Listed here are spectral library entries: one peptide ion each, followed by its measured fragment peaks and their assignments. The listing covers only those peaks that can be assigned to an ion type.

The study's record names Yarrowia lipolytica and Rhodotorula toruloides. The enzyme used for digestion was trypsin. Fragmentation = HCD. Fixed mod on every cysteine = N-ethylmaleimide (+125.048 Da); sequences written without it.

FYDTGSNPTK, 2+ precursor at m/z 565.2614
<pre>
    120.080  0.425 <imm(F)>
    129.101  0.035 <y1-18>
    130.085  0.040 <y1-17>
    136.075  0.305 <imm(Y)>
    147.112  0.044 <y1>
    283.143  0.637 <a2>
    311.138  0.148 <b2>
    345.211  0.189 <y3>
    459.256  0.048 <y4>
    603.307  0.107 <y6>
    704.354  0.248 <y7>
    801.370  0.130 <y8-18>
    819.383  1.000 <y8>
    982.444  0.275 <y9>
</pre>
Estimated confidence: firm, 99%

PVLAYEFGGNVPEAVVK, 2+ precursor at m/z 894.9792
<pre>
    136.075  0.089 <imm(Y)>
    147.113  0.083 <y1>
    169.133  0.643 <a2>
    197.128  0.770 <b2>
    227.102  0.099 <int PE>
    246.181  0.199 <y2>
    293.114  0.049 <int YE>
    298.140  0.182 <int PEA>
    310.213  0.711 <b3>
    345.250  0.091 <y3>
    348.192  0.048 <int LAY>
    353.255  0.136 <a4>
    364.149  0.060 <int AYE>
    381.250  0.630 <b4>
    397.209  0.139 <int VPEA>
    416.287  0.136 <y4>
    477.235  0.077 <int LAYE>
    496.277  0.108 <int PEAVV>
    516.319  0.145 <a5>
    544.313  0.235 <b5>
    642.383  1.000 <y6>
    645.359  0.078 <a6>
    673.356  0.330 <b6>
    741.451  0.125 <y7>
    792.427  0.046 <a7>
    820.424  0.167 <b7>
    855.492  0.102 <y8>
    877.451  0.057 <b8>
    912.514  0.256 <y9>
    934.458  0.048 <b9>
    969.536  0.900 <y10>
    1048.508  0.134 <b10>
    1116.604  0.956 <y11>
    1119.586  0.035 <a11>
    1130.562  0.044 <b11-17>
    1147.578  0.450 <b11>
    1227.638  0.080 <y12-18>
    1245.646  0.799 <y12>
    1408.709  0.877 <y13>
    1444.711  0.062 <b14>
    1479.745  0.562 <y14>
    1543.776  0.057 <b15>
    1592.830  0.315 <y15>
</pre>
Estimated confidence: firm, 99%

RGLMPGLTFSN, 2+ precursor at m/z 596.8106
<pre>
    120.080  1.000 <imm(F)>
    133.060  0.286 <y1>
    203.066  0.173 <y2-17>
    220.092  0.552 <y2>
    249.124  0.231 <int TF>
    349.151  0.176 <y3-18>
    367.161  0.148 <y3>
    404.728  0.203 <b8-18^2>
    458.254  0.562 <b4>
    697.419  0.151 <a7>
    725.406  0.664 <b7>
    735.370  0.186 <y7>
    798.457  0.149 <a8>
    808.445  0.283 <b8-18>
    826.459  0.615 <b8>
    973.524  0.669 <b9>
    1060.557  0.342 <b10>
</pre>
Estimated confidence: firm, 99%

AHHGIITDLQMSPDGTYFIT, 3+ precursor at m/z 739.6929
<pre>
    120.065  0.309 <y1>
    120.080  0.907 <imm(F)>
    136.075  0.523 <imm(Y)>
    233.149  0.224 <y2>
    371.155  0.122 <int PDGT>
    423.216  0.198 <b8^2>
    543.788  0.303 <b10^2>
    609.304  0.243 <b11^2>
    629.352  0.139 <b6>
    644.318  0.106 <y5>
    652.823  0.175 <b12^2>
    681.290  0.122 <int PDGTYF>
    828.894  0.445 <b16-18^2>
    829.394  0.930 <b16-17^2>
    837.898  0.282 <b16^2>
    845.423  0.297 <b8>
    910.422  0.314 <b17-18^2>
    910.926  1.000 <b17-17^2>
    919.431  0.366 <b17^2>
    958.512  0.202 <b9>
    984.463  0.267 <b18-17^2>
    992.962  0.187 <b18^2>
    1086.568  0.278 <b10>
    1217.611  0.231 <b11>
    1218.613  0.239 <b11 M+1>
    1286.632  0.199 <b12-18>
    1287.633  0.207 <b12-18 M+1>
    1304.635  0.284 <b12>
    1305.643  0.300 <b12 M+1>
</pre>
Estimated confidence: firm, 99%

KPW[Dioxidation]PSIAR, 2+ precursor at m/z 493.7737
<pre>
    175.118  0.198 <y1>
    208.144  0.039 <b2-18>
    209.126  0.034 <b2-17>
    226.154  0.105 <b2>
    272.169  0.068 <y5^2>
    316.128  0.132 <int PW[Dioxidation]>
    429.727  0.491 <y7^2>
    444.223  0.041 <b3>
    484.766  0.061 <p-18^2>
    485.261  0.602 <p-17^2>
    543.325  0.499 <y5>
    741.391  0.050 <b6>
    744.369  0.301 <y6-17>
    761.391  0.226 <y6>
    858.447  1.000 <y7>
</pre>
Estimated confidence: good, 90%

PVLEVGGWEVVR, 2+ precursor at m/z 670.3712
<pre>
    169.132  0.529 <a2>
    175.118  0.099 <y1>
    197.127  0.519 <b2>
    243.133  0.078 <int LE>
    310.212  0.208 <b3>
    439.253  0.377 <b4>
    538.321  0.208 <b5>
    572.308  0.061 <y10^2>
    688.374  0.089 <y5>
    745.398  0.124 <y6>
    802.418  1.000 <y7>
    838.445  0.055 <b8>
    901.488  0.499 <y8>
    1030.529  0.539 <y9>
    1143.612  0.983 <y10>
    1242.676  0.113 <y11>
</pre>
Estimated confidence: firm, 99%